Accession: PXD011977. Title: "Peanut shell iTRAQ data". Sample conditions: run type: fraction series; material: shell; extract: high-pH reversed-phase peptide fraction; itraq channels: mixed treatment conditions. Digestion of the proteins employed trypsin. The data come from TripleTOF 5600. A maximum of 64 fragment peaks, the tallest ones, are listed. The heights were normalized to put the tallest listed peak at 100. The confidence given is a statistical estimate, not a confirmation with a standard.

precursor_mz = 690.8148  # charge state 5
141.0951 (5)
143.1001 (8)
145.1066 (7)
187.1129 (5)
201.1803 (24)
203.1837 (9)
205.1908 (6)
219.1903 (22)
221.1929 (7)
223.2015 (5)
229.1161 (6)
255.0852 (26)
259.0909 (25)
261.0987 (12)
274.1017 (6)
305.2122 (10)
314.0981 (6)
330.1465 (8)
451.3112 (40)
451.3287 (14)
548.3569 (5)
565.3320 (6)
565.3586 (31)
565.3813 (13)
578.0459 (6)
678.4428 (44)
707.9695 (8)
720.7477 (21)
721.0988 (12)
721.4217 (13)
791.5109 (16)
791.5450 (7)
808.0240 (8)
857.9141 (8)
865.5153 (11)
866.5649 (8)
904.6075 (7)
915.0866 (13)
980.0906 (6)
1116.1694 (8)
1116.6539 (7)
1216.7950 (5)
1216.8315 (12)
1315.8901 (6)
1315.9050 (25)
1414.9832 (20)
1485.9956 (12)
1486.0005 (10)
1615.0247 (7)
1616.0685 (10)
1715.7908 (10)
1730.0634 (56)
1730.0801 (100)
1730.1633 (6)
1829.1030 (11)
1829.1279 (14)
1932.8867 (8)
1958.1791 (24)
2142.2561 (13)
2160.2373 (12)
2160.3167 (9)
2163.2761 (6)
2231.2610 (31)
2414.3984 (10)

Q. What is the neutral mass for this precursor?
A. 3449.038 Da, obtained as 5 × (m/z − 1.00728).

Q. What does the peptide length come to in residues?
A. 23 amino acid residues.

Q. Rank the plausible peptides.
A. (itraq8)-K(itraq8)RPLLVVAEDVESDALAMLILNK(itraq8)
Conf.: high, 99%
Alternative assignments: none

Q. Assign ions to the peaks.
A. 229.12 = internal VE; 274.10 = internal SDA; 305.21 = tag ion; 451.31 = y1; 565.36 = y2; 678.44 = y3; 720.75 = b14^3; 791.55 = y4; 808.02 = b9^2; 904.61 = y5; 915.09 = b11^2; 1216.83 = b5; 1315.91 = b6; 1414.98 = b7; 1486.00 = b8; 1615.02 = b9; 1730.08 = b10; 1829.13 = b11; 1958.18 = b12; 2142.26 = b14-H2O; 2160.24 = b14; 2231.26 = b15

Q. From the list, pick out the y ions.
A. y1, y2, y3, y4 and y5.